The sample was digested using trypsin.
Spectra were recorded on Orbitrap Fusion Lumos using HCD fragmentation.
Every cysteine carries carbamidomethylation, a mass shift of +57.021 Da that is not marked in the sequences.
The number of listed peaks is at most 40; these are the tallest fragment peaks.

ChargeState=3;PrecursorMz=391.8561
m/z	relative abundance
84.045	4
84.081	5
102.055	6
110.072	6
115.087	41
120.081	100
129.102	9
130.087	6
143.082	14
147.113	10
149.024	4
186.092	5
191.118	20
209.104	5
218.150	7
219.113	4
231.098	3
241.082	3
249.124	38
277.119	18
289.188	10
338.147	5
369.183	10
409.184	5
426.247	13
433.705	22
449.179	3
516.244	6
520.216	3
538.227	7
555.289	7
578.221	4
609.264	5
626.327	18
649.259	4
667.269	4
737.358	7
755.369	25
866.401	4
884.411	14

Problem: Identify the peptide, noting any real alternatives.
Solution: AAFEEAEHAAK
Probability correct: 99%

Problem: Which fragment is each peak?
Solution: 84.045 [imm. E-H2O], 84.081 [imm. K-NH3], 102.055 [imm. E], 110.072 [imm. H], 115.087 [a2], 120.081 [imm. F], 129.102 [y1-H2O], 130.087 [y1-NH3], 143.082 [b2], 147.113 [y1], 191.118 [int AF-CO], 209.104 [int HA], 218.150 [y2], 219.113 [int AF], 249.124 [int FE-CO], 277.119 [int FE], 289.188 [y3], 338.147 [int AEH], 369.183 [y7-H2O²⁺], 409.184 [int AEHA], 426.247 [y4], 433.705 [y8-H2O²⁺], 516.244 [y9²⁺], 555.289 [y5], 626.327 [y6], 737.358 [y7-H2O], 755.369 [y7], 866.401 [y8-H2O], 884.411 [y8]

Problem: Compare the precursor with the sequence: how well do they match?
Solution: The calculated m/z equals 391.8560; accordingly, the error equals +0.2 ppm.

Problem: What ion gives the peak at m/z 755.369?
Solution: Ion: y7. m/z: 755.369. Corresponds to the last 7 residues (EAEHAAK), charge 1+.

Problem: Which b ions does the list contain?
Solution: b2.